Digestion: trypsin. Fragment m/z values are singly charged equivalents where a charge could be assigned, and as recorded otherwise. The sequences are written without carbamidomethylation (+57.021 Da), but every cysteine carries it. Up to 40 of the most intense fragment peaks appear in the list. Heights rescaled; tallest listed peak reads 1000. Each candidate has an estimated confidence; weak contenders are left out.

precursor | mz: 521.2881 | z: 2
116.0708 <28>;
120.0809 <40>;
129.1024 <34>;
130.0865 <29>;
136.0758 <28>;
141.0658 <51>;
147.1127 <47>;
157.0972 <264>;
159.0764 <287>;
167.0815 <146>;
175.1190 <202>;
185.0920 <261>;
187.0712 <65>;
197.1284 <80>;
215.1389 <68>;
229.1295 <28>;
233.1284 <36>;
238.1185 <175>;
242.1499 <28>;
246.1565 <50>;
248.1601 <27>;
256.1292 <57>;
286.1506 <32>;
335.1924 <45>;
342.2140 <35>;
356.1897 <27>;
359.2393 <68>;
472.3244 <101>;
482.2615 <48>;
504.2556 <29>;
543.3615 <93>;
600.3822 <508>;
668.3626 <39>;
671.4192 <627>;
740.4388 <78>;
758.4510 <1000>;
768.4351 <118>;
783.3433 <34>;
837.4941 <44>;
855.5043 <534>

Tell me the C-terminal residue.
Arginine (R).

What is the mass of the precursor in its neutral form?
With 1.00728 as the proton mass, (m/z − 1.00728) × 2 = 1040.562 Da.

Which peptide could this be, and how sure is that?
DAPSAGALLAR, 99%

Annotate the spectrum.
175.12 y1; 246.16 y2; 359.24 y3; 472.32 y4; 543.36 y5; 600.38 y6; 671.42 y7; 758.45 y8; 855.50 y9; 187.07 b2; 229.13 y2-NH3; 342.21 y3-NH3; 740.44 y8-H2O; 837.49 y9-H2O; 159.08 a2; 256.13 a3; 157.10 internal PS-CO; 167.08 internal PS-H2O; 185.09 internal PS; 242.15 internal GAL

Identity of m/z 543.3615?
The peak at m/z 543.3615 is assigned to y5, which represents the last 5 residues (ALLAR), charge 1+.

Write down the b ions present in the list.
b2.

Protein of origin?
Spectrin beta chain, non-erythrocytic 1 (LOC118278469, A0A9R0E5Y1, Spodoptera frugiperda), residues 782 to 792.